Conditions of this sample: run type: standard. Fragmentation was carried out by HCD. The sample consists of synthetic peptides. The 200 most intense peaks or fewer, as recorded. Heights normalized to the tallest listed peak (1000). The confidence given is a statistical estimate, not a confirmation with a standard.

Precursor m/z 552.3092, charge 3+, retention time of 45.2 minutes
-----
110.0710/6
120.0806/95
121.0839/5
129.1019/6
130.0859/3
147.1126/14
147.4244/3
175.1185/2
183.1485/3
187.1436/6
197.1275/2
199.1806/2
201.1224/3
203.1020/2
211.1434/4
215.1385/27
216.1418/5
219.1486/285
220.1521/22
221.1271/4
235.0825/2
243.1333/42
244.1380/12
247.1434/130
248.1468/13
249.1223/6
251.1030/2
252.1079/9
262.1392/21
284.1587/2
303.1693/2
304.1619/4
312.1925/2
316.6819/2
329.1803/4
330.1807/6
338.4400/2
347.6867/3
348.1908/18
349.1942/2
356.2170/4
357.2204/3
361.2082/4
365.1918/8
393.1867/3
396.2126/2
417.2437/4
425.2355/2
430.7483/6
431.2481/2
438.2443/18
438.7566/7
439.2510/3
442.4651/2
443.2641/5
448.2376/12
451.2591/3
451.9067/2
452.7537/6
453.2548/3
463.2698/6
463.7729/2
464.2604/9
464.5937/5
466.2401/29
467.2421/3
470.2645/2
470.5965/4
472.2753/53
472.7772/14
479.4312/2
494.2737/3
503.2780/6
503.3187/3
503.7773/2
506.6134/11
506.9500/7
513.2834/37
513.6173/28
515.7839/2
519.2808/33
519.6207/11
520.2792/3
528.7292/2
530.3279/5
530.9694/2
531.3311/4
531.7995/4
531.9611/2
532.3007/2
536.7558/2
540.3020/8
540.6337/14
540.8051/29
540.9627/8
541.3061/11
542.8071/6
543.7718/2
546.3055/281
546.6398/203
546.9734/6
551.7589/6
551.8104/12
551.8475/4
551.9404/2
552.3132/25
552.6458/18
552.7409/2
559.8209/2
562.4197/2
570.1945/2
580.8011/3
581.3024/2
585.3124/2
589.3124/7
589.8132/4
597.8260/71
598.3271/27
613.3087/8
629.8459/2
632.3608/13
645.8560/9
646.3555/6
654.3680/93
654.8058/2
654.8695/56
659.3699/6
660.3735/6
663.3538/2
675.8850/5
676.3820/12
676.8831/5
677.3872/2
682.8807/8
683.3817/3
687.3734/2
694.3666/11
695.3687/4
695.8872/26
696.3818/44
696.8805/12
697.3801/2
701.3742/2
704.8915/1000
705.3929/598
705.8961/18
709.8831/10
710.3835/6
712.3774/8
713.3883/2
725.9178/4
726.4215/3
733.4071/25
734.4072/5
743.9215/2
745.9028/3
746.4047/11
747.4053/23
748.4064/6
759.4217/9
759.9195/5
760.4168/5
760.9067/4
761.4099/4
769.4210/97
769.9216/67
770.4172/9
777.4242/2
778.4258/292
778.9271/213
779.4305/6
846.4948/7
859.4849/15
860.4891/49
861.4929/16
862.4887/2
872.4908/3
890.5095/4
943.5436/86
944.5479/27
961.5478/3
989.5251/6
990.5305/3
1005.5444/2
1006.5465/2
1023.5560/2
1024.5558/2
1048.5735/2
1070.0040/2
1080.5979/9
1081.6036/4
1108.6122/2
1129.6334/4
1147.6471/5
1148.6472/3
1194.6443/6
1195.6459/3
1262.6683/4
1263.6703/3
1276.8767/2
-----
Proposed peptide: VFTLNHPLTIASVDK [0.99]
Elemental formula: C76H123N19O22 | Calculated mass: 1653.9090 Da | Precursor mass error: -2.0 ppm | Neutral mass: 1653.906 Da | Order not fixed by the main ion series: none
Ions assigned: 147.1126: y1, 262.1392: y2, 361.2082: y3, 448.2376: y4, 519.2808: y5, 632.3608: y6, 316.6819: y6++, 733.4071: y7, 846.4948: y8, 943.5436: y9, 472.2753: y9++, 1080.5979: y10, 540.8051: y10++, 1194.6443: y11, 597.8260: y11++, 654.3680: y12++, 704.8915: y13++, 470.2645: y13+++, 778.4258: y14++, 247.1434: b2, 348.1908: b3, 712.3774: b6, 1023.5560: b9, 129.1019: y1-H2O, 130.0859: y1-NH3, 463.2698: y9-H2O++, 531.7995: y10-H2O++, 589.3124: y11-NH3++, 645.8560: y12-NH3++, 695.8872: y13-H2O++, 696.3818: y13-NH3++, 769.4210: y14-H2O++, 330.1807: b3-H2O, 443.2641: b4-H2O, 694.3666: b6-H2O, 347.6867: b6-H2O++, 396.2126: b7-H2O++, 452.7537: b8-H2O++, 1005.5444: b9-H2O, 503.2780: b9-H2O++, 559.8209: b10-H2O++, 745.9028: b14-H2O++, 219.1486: a2, 546.3055: parent-H2O+++, 552.3132: parent+++, 183.1485: PL-CO internal, 187.1436: TL-CO internal, 197.1275: TL-H2O internal, 211.1434: PL internal, 215.1385: TL internal, 221.1271: FT-CO internal, 249.1223: FT internal, 252.1079: NH internal, 312.1925: PLT internal, 329.1803: TLN internal, 365.1918: LNH internal, 466.2401: TLNH internal, 110.0710: imm(H), 120.0806: imm(F), 121.0839: imm(F) M+1, 216.1418: TL internal M+1, 220.1521: a2 M+1, 248.1468: b2 M+1, 349.1942: b3 M+1, 453.2548: b8-H2O++ M+1, 463.7729: y9-H2O++ M+1, 467.2421: TLNH internal M+1, 470.5965: y13+++ M+1, 472.7772: y9++ M+1, 503.7773: b9-H2O++ M+1, 520.2792: y5 M+1, 532.3007: y10-H2O++ M+1, 541.3061: y10++ M+1, 546.6398: parent-H2O+++ M+1, 546.9734: parent-H2O+++ M+2, 552.6458: parent+++ M+1, 589.8132: y11-NH3++ M+1, 598.3271: y11++ M+1, 646.3555: y12-NH3++ M+1, 654.8695: y12++ M+1, 695.3687: b6-H2O M+1, 696.8805: y13-NH3++ M+1, 697.3801: y13-NH3++ M+2, 705.3929: y13++ M+1, 705.8961: y13++ M+2, 734.4072: y7 M+1, 769.9216: y14-H2O++ M+1, 770.4172: y14-H2O++ M+2, 778.9271: y14++ M+1, 779.4305: y14++ M+2, 944.5479: y9 M+1, 1006.5465: b9-H2O M+1, 1024.5558: b9 M+1, 1081.6036: y10 M+1, 1195.6459: y11 M+1